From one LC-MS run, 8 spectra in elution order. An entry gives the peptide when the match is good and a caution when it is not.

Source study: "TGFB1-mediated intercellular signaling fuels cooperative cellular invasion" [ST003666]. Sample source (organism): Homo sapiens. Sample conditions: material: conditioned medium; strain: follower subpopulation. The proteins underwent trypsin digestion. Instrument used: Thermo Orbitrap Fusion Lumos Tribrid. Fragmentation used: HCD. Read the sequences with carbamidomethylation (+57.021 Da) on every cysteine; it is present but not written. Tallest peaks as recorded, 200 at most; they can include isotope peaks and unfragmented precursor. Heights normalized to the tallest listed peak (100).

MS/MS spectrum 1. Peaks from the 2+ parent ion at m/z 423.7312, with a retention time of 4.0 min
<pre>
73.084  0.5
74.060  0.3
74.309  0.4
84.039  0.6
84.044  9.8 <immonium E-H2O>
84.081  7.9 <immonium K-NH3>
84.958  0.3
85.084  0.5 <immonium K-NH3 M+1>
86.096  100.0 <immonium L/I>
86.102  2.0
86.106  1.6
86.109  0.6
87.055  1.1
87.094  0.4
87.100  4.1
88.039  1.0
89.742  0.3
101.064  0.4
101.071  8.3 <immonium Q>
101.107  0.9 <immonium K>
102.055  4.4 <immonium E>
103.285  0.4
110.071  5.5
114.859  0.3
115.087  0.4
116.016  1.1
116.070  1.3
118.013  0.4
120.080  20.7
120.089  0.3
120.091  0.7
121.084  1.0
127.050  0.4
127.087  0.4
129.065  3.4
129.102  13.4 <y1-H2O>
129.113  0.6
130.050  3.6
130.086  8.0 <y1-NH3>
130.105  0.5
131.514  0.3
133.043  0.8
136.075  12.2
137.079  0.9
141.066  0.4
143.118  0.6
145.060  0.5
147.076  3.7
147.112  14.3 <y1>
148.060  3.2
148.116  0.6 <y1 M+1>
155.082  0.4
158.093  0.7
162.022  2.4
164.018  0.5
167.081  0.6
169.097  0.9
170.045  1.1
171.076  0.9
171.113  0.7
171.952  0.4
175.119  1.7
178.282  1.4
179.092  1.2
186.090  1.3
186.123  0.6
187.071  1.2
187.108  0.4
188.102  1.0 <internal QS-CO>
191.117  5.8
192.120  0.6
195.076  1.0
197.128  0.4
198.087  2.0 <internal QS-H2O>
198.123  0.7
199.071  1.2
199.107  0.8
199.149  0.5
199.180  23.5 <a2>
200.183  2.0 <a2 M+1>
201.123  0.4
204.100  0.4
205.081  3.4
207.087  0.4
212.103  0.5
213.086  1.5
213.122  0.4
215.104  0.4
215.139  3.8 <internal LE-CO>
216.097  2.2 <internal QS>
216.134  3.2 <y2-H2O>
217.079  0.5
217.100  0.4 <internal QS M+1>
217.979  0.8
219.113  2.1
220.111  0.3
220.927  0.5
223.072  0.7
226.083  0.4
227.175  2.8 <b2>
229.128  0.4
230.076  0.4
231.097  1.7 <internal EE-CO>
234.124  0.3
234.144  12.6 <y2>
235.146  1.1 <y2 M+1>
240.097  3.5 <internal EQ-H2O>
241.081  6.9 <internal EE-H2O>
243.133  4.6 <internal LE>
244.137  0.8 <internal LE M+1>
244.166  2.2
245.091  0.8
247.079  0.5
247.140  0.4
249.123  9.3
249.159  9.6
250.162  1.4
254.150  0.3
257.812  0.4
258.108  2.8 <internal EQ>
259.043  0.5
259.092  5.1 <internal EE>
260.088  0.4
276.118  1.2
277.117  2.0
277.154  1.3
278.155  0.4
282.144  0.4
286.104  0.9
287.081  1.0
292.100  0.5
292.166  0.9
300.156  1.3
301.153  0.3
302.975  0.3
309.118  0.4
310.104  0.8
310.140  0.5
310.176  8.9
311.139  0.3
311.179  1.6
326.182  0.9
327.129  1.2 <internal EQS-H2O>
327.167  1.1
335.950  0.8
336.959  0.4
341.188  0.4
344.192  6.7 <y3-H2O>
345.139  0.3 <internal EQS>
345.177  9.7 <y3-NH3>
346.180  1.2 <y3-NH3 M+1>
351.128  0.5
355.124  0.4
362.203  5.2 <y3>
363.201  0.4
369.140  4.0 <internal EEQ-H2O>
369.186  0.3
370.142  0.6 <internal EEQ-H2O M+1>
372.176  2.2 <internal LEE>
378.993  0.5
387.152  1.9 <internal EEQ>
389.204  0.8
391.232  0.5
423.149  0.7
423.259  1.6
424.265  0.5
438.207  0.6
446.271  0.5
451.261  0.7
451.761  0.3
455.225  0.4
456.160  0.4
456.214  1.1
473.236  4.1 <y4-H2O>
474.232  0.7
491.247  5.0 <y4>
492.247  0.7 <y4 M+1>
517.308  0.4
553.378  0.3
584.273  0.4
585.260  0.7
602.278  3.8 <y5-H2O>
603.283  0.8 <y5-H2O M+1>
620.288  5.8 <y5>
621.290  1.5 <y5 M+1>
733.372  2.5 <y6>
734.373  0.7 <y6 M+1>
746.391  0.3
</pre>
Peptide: LLEEQSK
How sure: confident
Could also be: none found
Modified residues: none
Chemical formula: C36H63N9O14
Bonds covered: 6 of 6
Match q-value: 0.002
Organism: Homo sapiens

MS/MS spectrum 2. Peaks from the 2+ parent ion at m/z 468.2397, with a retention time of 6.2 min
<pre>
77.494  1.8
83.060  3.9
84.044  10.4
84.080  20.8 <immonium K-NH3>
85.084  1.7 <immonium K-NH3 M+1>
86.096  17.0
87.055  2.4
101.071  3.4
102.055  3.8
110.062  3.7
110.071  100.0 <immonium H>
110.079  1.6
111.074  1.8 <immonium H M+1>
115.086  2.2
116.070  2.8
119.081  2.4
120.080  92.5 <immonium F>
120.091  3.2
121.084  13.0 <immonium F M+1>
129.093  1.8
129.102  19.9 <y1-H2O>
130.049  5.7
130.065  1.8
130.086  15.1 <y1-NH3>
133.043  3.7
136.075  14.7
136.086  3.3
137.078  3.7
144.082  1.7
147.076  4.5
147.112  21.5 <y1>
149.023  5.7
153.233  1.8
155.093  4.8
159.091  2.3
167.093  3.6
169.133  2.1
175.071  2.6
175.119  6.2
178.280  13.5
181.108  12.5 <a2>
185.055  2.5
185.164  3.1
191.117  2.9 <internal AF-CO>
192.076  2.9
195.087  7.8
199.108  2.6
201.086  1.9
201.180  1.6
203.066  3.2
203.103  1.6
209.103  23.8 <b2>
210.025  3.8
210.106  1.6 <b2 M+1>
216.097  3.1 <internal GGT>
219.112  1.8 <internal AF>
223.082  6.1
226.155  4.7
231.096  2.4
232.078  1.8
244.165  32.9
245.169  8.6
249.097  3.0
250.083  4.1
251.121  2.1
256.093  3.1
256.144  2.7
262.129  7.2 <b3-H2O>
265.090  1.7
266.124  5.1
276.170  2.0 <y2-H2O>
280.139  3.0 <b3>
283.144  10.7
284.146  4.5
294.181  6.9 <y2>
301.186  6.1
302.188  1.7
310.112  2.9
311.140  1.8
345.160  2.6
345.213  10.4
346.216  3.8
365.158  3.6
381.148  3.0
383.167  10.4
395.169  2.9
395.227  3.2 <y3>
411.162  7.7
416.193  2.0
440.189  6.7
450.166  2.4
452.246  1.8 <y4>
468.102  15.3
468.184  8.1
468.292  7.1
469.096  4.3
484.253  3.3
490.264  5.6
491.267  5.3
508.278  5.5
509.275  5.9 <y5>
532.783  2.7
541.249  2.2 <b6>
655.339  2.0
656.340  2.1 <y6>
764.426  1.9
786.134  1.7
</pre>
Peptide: HAAFGGTFK
How sure: confident
Could also be: none found
Modified residues: none
Chemical formula: C44H62N12O11
Bonds covered: 7 of 8
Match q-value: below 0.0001
Organism: Homo sapiens

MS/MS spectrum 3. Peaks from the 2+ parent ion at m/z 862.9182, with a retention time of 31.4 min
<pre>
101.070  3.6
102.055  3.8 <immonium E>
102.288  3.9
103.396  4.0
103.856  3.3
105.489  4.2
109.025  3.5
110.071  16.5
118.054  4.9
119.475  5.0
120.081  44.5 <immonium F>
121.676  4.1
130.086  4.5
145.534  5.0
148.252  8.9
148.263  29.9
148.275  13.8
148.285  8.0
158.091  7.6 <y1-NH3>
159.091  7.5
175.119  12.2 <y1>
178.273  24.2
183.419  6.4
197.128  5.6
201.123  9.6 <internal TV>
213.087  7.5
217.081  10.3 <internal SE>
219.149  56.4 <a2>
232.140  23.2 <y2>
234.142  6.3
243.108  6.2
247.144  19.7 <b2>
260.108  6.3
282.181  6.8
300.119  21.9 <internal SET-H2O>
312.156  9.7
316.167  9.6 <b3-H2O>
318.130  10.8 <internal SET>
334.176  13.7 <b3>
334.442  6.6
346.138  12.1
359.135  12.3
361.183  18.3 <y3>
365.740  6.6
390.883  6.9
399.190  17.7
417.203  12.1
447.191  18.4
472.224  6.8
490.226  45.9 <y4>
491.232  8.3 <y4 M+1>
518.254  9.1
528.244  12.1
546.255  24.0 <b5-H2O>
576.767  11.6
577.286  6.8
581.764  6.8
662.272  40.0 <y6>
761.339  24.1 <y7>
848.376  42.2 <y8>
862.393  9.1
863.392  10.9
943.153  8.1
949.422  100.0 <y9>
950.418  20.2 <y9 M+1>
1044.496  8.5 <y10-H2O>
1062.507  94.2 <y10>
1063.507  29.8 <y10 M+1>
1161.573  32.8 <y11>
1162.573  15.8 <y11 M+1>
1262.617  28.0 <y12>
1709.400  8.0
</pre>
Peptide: VFSETVITSVGDEEGR
How sure: confident
Could also be: none found
Modified residues: none
Chemical formula: C73H117N19O29
Bonds covered: 13 of 15
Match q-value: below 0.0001
Organism: Homo sapiens

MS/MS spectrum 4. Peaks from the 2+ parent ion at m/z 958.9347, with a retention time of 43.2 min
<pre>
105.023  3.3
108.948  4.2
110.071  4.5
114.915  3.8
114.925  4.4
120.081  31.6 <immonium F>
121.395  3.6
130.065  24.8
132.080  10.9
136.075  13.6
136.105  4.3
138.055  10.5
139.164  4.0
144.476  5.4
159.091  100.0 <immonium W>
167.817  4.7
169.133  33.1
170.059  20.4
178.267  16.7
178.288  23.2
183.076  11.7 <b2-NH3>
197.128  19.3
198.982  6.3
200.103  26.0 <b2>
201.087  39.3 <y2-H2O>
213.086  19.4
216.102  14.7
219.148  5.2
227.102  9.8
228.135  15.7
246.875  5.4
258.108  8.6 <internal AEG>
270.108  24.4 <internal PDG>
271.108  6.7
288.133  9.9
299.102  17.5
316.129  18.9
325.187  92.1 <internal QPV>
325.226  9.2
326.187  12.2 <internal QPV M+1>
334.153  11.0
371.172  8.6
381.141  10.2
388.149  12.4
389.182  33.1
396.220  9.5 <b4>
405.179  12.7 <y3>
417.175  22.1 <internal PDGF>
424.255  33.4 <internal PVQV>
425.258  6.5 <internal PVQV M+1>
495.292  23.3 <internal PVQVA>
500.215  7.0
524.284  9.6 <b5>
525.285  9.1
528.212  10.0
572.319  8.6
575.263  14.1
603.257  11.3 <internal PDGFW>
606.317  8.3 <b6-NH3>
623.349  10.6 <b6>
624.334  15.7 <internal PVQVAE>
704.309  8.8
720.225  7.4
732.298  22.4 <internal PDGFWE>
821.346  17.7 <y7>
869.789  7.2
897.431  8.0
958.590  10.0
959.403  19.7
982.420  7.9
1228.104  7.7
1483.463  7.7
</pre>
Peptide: AQPVQVAEGSEPDGFWEA
How sure: fairly confident
Could also be: none found
Modified residues: none
Chemical formula: C85H121N21O30
Bonds covered: 6 of 17
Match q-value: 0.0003
Organism: Homo sapiens

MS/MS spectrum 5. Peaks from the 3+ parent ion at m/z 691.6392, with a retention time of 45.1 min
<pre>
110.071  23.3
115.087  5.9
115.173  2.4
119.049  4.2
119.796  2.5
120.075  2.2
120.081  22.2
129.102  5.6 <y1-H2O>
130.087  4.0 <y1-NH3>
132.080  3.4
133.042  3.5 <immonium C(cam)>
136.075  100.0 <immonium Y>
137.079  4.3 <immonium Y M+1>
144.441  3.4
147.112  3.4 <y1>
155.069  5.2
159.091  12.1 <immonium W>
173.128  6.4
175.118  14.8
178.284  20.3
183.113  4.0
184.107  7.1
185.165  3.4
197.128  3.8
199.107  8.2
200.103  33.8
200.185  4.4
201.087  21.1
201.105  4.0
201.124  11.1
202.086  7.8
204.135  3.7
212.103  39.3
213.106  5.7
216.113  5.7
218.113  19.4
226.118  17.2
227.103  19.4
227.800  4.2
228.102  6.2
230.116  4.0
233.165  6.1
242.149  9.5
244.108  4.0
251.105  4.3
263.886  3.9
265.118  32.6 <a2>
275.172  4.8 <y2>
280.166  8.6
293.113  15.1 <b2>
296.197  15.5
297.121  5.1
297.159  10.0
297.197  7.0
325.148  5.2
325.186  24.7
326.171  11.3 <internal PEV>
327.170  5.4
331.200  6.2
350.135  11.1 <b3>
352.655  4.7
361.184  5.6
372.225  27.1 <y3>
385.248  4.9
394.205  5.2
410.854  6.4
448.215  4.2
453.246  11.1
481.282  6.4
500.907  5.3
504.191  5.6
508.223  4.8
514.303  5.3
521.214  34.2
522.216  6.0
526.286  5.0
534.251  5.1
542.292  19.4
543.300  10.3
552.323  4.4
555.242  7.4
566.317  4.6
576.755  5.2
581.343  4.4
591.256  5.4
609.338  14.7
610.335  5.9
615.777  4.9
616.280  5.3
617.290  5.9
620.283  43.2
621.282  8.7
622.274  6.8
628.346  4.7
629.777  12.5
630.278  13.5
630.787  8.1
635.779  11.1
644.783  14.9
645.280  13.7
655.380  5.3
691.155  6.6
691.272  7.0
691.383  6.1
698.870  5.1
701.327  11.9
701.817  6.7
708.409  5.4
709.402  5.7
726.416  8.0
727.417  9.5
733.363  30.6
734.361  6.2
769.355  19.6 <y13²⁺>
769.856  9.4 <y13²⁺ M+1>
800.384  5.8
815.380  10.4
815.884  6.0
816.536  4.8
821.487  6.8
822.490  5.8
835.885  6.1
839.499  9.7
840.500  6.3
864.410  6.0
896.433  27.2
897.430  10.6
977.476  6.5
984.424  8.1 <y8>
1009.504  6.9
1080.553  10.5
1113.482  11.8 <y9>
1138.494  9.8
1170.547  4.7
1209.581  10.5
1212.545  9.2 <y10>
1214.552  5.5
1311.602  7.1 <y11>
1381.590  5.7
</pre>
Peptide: YEGWPEVVEMEGCIPQK plus a sodium ion in place of a proton (+21.982 Da), site not determined
How sure: leaning
Could also be: none found

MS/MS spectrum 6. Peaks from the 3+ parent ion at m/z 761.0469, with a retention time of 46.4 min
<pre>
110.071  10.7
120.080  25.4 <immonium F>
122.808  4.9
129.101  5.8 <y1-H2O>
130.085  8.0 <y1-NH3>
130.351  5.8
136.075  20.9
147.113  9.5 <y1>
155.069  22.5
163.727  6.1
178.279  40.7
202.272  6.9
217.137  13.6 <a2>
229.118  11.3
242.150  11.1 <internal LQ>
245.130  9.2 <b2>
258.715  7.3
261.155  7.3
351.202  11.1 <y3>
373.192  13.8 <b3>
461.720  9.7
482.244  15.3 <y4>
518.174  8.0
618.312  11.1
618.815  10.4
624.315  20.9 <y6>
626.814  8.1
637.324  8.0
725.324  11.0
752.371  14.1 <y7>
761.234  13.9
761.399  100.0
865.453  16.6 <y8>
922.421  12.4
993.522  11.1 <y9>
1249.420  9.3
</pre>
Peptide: MLQLTTGGETQQQIQAAMGFK
How sure: fairly confident
Could also be: none found
Modified residues: none
Chemical formula: C97H161N27O32S2
Bonds covered: 9 of 20
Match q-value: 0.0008
Organism: Homo sapiens

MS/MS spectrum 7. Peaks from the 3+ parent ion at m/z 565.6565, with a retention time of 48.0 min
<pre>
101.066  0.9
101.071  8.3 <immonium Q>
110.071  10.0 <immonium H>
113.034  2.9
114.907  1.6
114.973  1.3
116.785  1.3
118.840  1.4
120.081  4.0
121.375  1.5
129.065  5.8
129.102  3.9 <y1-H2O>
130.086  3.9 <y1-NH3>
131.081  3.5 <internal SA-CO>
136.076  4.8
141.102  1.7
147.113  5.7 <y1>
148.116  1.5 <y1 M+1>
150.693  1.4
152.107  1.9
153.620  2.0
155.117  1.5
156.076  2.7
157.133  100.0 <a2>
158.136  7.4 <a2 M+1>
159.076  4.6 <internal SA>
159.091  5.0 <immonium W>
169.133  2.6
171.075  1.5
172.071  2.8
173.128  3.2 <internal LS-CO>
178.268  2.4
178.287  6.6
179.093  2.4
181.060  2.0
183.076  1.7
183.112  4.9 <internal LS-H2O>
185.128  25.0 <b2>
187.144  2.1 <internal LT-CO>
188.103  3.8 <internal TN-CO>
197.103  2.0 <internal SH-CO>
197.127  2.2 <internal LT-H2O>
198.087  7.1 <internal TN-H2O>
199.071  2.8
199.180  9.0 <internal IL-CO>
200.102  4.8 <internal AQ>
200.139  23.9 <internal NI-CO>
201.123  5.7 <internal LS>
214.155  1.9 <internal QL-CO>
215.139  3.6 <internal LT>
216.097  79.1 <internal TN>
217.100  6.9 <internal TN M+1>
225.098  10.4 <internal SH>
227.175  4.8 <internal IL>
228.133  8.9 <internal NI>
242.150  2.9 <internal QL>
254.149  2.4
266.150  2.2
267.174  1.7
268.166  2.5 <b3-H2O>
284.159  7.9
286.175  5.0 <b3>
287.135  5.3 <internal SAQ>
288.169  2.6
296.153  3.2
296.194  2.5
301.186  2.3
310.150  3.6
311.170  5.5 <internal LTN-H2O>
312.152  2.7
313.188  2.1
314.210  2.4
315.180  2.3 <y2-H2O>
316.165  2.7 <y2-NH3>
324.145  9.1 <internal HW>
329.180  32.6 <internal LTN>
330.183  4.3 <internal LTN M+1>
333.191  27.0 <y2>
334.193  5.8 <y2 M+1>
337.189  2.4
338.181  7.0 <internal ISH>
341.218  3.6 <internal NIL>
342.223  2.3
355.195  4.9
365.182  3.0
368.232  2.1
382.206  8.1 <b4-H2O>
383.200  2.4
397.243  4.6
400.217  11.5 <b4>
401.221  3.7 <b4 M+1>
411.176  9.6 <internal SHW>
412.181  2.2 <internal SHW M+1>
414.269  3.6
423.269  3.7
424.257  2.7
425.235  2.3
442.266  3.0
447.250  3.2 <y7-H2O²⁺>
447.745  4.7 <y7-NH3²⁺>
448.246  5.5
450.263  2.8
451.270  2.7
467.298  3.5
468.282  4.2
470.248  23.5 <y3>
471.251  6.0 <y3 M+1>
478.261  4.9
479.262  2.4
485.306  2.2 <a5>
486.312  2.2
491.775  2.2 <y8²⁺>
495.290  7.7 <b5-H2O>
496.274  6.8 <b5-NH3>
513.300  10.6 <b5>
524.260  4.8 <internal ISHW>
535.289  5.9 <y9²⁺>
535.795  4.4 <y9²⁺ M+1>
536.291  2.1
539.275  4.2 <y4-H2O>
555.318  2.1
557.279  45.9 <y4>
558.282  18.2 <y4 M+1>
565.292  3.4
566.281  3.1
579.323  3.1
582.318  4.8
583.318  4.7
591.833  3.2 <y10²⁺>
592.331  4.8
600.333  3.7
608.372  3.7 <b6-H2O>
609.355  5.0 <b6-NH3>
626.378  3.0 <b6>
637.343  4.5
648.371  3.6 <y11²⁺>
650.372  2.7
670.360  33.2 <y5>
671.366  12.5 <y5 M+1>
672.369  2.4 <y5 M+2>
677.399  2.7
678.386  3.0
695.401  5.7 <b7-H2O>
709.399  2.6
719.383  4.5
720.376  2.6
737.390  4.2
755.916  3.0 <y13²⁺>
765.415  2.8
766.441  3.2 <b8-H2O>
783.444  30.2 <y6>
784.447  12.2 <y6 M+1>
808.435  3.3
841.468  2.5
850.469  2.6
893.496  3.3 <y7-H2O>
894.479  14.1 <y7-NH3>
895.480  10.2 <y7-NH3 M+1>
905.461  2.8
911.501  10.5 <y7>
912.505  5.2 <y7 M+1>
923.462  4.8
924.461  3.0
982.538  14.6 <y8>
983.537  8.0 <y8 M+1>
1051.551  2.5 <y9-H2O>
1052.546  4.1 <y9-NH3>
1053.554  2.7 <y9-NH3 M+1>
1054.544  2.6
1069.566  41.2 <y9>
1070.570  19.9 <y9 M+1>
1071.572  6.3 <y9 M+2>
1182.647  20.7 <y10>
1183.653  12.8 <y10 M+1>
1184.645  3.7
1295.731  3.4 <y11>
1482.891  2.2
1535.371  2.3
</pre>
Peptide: ALTNILSAQLISHWK
How sure: confident
Could also be: none found
Modified residues: none
Chemical formula: C78H127N21O21
Bonds covered: 13 of 14
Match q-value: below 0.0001
Organism: Homo sapiens

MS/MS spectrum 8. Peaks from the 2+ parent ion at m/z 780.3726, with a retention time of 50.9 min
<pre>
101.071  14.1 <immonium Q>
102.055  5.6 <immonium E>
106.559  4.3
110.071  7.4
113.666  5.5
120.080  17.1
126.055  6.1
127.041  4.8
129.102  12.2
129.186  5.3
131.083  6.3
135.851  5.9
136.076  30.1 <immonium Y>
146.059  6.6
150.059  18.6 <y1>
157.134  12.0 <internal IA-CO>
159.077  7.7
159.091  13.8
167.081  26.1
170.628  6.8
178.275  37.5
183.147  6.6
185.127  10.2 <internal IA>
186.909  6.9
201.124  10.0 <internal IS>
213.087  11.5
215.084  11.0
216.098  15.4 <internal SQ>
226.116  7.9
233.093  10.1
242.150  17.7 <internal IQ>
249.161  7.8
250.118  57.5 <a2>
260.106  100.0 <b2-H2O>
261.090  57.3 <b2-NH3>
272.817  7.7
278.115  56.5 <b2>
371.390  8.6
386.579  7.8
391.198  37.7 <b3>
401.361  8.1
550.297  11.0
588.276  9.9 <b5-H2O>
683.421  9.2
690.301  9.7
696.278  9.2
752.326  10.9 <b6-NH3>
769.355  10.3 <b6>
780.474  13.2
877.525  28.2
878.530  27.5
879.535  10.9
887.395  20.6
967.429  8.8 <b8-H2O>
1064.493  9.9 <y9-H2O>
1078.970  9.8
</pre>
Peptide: NYISQYSEIAIQM
How sure: leaning
Could also be: none found